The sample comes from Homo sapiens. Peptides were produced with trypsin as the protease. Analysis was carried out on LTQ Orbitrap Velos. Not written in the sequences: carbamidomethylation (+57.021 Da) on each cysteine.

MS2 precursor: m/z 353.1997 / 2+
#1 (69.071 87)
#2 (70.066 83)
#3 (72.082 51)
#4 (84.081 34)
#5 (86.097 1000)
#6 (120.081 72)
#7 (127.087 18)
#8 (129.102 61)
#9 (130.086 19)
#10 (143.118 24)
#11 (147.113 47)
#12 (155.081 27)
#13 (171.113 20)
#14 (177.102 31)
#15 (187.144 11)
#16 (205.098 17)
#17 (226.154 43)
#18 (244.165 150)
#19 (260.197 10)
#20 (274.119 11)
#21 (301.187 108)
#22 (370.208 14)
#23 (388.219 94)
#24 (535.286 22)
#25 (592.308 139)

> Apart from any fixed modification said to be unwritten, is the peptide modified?
No, none to report.

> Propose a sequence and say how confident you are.
IGFSGPK, 99%

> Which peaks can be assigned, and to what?
imm(P) 70.066, imm(K-NH3) 84.081, imm(L/I) 86.097, imm(F) 120.081, int. GP-CO 127.087, y(1)-H2O 129.102, y(1)-NH3 130.086, a(2) 143.118, y(1) 147.113, int. GP 155.081, b(2) 171.113, int. GF-CO 177.102, int. GF 205.098, y(2)-H2O 226.154, y(2) 244.165, y(3) 301.187, y(4)-H2O 370.208, y(4) 388.219, y(5) 535.286, y(6) 592.308

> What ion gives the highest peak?
That's imm(L/I) at m/z 86.097, in other words the immonium ion of leucine or isoleucine.

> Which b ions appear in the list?
b2.